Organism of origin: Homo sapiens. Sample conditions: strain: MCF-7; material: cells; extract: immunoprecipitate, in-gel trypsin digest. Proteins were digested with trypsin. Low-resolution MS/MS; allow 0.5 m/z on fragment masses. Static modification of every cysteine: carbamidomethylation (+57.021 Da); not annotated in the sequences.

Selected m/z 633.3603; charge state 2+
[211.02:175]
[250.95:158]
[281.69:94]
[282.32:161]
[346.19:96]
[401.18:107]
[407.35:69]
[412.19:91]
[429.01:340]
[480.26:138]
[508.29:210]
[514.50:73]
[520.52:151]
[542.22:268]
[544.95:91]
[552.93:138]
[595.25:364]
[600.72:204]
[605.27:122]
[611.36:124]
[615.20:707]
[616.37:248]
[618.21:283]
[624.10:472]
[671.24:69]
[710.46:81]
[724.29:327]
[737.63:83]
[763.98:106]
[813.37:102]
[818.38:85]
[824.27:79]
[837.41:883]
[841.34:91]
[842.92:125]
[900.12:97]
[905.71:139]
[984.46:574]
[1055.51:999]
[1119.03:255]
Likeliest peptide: [Delta:H(2)C(2)]-LAAFLESTFLK [0.70]; alternatively none of these [0.30]
Peak annotations: b2 211.02, a4 401.18, y3 407.35, b4-NH3 412.19, b4 429.01, y4 508.29, b5 542.22, y5 595.25, precursor-H2O++ 624.10, b6 671.24, y6 724.29, y7 837.41, b8-H2O 841.34, y8 984.46, y9 1055.51